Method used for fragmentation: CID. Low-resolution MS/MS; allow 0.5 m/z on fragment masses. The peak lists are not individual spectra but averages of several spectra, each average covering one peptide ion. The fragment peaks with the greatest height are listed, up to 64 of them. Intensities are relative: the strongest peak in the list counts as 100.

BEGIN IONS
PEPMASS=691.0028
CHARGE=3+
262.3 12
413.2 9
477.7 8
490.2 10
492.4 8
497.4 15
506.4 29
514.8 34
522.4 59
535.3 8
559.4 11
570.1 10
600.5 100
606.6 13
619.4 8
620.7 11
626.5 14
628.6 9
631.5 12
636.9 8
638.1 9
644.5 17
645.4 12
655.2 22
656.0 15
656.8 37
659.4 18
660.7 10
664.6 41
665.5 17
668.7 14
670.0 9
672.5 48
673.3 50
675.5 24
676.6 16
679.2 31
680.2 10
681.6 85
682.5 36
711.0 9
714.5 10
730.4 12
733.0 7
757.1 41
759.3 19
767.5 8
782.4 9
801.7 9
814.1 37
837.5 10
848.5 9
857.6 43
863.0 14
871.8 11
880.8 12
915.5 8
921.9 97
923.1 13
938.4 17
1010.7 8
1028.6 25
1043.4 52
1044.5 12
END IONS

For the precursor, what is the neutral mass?
Applying (m/z − 1.00728) × 3 yields 2069.987 Da.

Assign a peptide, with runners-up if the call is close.
DIESNLSLRPPEDDLDSR
ID confidence: very high
Next best: n/a

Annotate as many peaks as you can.
600.5 (y10++); 921.9 (y16++); 522.4 (y9++); 1043.4 (y9); 672.5 (b6); 857.6 (y15++); 757.1 (y13++); 814.1 (y14++); 656.8 (y11++); 514.8 (b9++); 1028.6 (b9); 655.2 (b6-NH3); 759.3 (b7); 1044.5 (y9 M+1); 262.3 (y2); 559.4 (b5); 490.2 (y4); 782.4 (b14-H2O++); 1010.7 (b9-H2O)

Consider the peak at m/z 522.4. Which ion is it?
At m/z 522.4 the ion is y9++, which denotes the last 9 residues (PPEDDLDSR), charge 2+.

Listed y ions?
y2, y4, y9, y10, y11, y13, y14, y15 and y16.

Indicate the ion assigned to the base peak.
m/z 600.5 represents y10++, namely the last 10 residues (RPPEDDLDSR), charge 2+.

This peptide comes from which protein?
ADP-ribosylation factor guanine nucleotide-exchange factor sec71 (sec71, Q9UT02), residues 71 to 88.